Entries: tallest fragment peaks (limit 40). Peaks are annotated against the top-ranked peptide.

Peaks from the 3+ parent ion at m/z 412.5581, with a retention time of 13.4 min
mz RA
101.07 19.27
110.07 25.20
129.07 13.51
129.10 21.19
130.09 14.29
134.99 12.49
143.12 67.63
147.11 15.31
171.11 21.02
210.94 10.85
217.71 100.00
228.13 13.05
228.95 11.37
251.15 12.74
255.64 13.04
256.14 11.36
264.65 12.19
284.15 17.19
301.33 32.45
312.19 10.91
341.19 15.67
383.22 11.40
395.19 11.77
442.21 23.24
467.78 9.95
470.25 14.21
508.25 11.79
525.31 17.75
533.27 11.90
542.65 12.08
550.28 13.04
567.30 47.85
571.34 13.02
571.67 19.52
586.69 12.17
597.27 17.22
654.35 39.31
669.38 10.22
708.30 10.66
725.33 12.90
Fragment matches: 383.22 [y3 +HAR]; 470.25 [y4 +S]; 567.30 [y5 +P]; 284.15 [y5²⁺]; 669.38 [b6]; 550.28 [y5-NH3]; 442.21 [b4-NH3]; 101.07 [a1]; 341.19 [int RSP]; 110.07 [imm(H)]
ID: QSRSPLPSHAR (fairly confident, 90%)
Elemental formula: C51H86N20O16 | Mass error: -0.5 ppm | Backbone bonds with an ion: 3 of 10 | Species: Mus musculus | Residues whose order the peaks leave open: Q1-L6, H9-R11

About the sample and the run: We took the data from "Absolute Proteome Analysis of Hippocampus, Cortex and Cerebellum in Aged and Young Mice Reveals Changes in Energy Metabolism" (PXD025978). The sample under study is from Mus musculus. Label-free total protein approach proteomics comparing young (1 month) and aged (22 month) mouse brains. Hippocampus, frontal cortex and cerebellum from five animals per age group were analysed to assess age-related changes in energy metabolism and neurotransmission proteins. Sample details: strain: C57BL/10J; extract: SDS lysate, MED FASP LysC and trypsin digest. The digest was prepared with trypsin. Instrument: Q Exactive HF; fragmentation: HCD.